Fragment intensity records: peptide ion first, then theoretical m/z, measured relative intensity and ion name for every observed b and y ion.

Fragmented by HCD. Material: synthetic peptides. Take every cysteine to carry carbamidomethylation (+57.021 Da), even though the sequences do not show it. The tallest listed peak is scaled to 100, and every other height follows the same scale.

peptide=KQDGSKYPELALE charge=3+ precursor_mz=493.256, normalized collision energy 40
148.060 ... 100 "y1"
257.161 ... 3 "b2"
261.145 ... 19 "y2"
372.188 ... 5 "b3"
404.203 ... 3 "b7^2"
429.209 ... 2 "b4"
452.730 ... 2 "b8^2"
516.241 ... 5 "b5"
517.251 ... 9 "b9^2"
573.793 ... 4 "b10^2"
609.312 ... 2 "b11^2"
644.336 ... 5 "b6"
807.400 ... 8 "b7"
1033.495 ... 1 "b9"

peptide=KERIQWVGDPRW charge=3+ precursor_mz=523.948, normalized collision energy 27
328.198 ... 1 "b5^2"
421.238 ... 6 "b6^2"
458.251 ... 94 "y3"
470.772 ... 15 "b7^2"
556.796 ... 100 "b9^2"
630.299 ... 9 "y5"
655.389 ... 3 "b5"
721.370 ... 3 "y11^2"
729.368 ... 2 "y6"
841.468 ... 2 "b6"

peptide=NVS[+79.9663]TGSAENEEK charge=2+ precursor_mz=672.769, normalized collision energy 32
147.113 ... 52 "y1"
214.119 ... 77 "b2"
276.155 ... 26 "y2"
381.117 ... 13 "b3"
405.198 ... 15 "y3"
519.241 ... 57 "y4"
648.284 ... 32 "y5"
719.321 ... 37 "y6"
806.353 ... 48 "y7"
863.374 ... 100 "y8"
964.422 ... 92 "y9"
1131.420 ... 59 "y10"

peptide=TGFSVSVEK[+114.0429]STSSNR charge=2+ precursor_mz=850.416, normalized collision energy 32
159.076 ... 6 "b2"
175.119 ... 5 "y1"
306.145 ... 11 "b3"
376.194 ... 3 "y3"
393.177 ... 9 "b4"
447.225 ... 3 "y7^2"
463.226 ... 9 "y4"
561.281 ... 3 "y9^2"
564.274 ... 11 "y5"
604.797 ... 4 "y10^2"
651.306 ... 31 "y6"
697.847 ... 3 "y12^2"
771.381 ... 6 "y13^2"
893.444 ... 22 "y7"
1022.486 ... 52 "y8"
1121.555 ... 27 "y9"
1208.587 ... 100 "y10"
1307.655 ... 11 "y11"
1394.687 ... 14 "y12"